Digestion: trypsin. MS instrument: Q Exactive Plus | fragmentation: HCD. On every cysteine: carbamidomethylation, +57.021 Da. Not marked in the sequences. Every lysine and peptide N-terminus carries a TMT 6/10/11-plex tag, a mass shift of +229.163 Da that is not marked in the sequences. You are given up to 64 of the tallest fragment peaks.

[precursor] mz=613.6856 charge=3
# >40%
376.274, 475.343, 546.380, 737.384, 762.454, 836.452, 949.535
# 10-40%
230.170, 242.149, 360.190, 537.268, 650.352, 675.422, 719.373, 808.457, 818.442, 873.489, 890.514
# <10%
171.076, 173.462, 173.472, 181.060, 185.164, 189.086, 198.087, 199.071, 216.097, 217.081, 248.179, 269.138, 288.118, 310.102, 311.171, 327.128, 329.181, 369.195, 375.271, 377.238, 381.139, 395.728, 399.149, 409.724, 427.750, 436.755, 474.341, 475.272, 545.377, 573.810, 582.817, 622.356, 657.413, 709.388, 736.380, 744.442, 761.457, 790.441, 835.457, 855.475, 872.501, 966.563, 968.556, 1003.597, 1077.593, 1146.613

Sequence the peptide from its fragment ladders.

Precursor m/z 613.6856, charge 3+, neutral mass 1838.035 Da.

We read the y series from the C-terminus, starting from water plus a proton (19.018):
y1 376.274: +357.256 = K(+229.16)
y2 475.343: +99.069 = V
y3 546.380: +71.037 = A
y4 675.422: +129.042 = E
y5 762.454: +87.032 = S
y6 890.514: +128.060 = Q
y7 1003.597: +113.083 = L/I
From the last y ion up to MH+: 835.45 = an unresolved gap

b-ion series, N-terminus onward, starting at 1.007 (a proton):
b1 377.238: +376.231 = F with the terminal +229.16
b2 537.268: +160.030 = C(+57.02)
b3 650.352: +113.084 = L/I
b4 737.384: +87.032 = S
b5 836.452: +99.068 = V
b6 949.535: +113.083 = L/I
b7 1077.593: +128.058 = Q

The peptide comes out as FCLSVLQSEAVK, calculated mass 1838.038 Da. These steps cannot tell L from I.

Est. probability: 99%
Annotated peaks:
189.086  SE-CO internal
198.087  QS-H2O internal
199.071  SE-H2O internal
216.097  QS internal
217.081  SE internal
230.170  intact tag
242.149  LQ internal
288.118  SEA internal
311.171  LQS-H2O internal
329.181  LQS internal
376.274  y1
377.238  b1
436.755  y6-H2O²⁺
475.343  y2
537.268  b2
546.380  y3
622.356  a3
650.352  b3
657.413  y4-H2O
675.422  y4
709.388  a4
719.373  b4-H2O
737.384  b4
744.442  y5-H2O
762.454  y5
808.457  a5
818.442  b5-H2O
836.452  b5
872.501  y6-H2O
873.489  y6-NH3
890.514  y6
949.535  b6
1003.597  y7
1077.593  b7
1146.613  b8-H2O